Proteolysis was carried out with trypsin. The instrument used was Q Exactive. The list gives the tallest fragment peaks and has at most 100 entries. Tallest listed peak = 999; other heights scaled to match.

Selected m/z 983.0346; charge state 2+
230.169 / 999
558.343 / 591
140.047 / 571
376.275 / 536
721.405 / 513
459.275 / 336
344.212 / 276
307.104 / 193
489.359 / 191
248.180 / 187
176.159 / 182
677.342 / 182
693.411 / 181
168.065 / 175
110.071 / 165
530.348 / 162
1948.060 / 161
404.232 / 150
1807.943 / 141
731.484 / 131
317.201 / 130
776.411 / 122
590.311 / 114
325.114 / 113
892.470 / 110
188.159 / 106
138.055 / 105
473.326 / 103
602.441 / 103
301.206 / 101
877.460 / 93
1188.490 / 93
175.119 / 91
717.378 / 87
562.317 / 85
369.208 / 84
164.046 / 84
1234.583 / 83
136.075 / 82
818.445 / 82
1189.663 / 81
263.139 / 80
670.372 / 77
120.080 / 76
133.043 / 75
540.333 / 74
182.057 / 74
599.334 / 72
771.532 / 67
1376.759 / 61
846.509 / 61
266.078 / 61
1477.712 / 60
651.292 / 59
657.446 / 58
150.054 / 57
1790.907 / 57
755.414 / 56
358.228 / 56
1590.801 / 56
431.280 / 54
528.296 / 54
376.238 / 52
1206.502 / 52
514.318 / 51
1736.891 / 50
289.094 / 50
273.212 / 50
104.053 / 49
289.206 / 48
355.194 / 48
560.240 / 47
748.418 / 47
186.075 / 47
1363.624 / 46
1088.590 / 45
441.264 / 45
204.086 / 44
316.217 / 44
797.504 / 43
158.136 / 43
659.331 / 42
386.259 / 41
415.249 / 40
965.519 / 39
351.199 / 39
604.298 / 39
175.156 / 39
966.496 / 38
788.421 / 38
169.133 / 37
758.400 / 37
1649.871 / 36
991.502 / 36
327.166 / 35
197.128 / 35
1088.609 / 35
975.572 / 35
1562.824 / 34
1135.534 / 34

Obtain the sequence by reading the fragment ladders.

At charge 2+, a precursor m/z of 983.0346 gives a neutral mass of 1964.055 Da.

y ladder (C-terminus first), start = water + proton (19.018):
y1 376.275: +357.257 = K(+229.16)
y2 489.359: +113.084 = L/I
y3 602.441: +113.082 = L/I
y4 731.484: +129.043 = E
y5 846.509: +115.025 = D
y7 1088.609: +242.100 = perhaps N + Q (order unknown)
y8 1189.663: +101.054 = T
Delta (MH+ - last y): 775.40 = an unassigned stretch

Reading the b ions from the N-terminus, with a proton (1.007) as the start:
b1 317.201: +316.194 = S with the terminal +229.16
b2 404.232: +87.031 = S
b3 590.311: +186.079 = W
b4 677.342: +87.031 = S
b5 776.411: +99.069 = V
b6 877.460: +101.049 = T
b7 991.502: +114.042 = N
b9 1234.583: +243.081 = perhaps D + Q, or E + N, or G + W (order unknown)
b10 1363.624: +129.041 = E
From the final b ion to the full peptide (MH+, water subtracted): 583.43 = an unassigned stretch

Between the cleavages of b 991.502 and y 846.509, by the precursor mass: 128.06 = Q

Peptide match [TMT6plex]-SSWSVTNQDELLK[TMT6plex]; calc. mass 1964.062 Da. The masses do not tell L from I, so that choice is not read from the ladders.

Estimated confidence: 0.99
Annotated peaks: 376.28 (y1), 489.36 (y2), 602.44 (y3), 731.48 (y4), 846.51 (y5), 1088.61 (y7), 1189.66 (y8), 317.20 (b1), 404.23 (b2), 590.31 (b3), 677.34 (b4), 776.41 (b5), 877.46 (b6), 991.50 (b7), 1234.58 (b9), 1363.62 (b10), 659.33 (b4-H2O), 758.40 (b5-H2O), 289.21 (a1), 376.24 (a2), 562.32 (a3), 748.42 (a5), 230.17 (cleaved tag)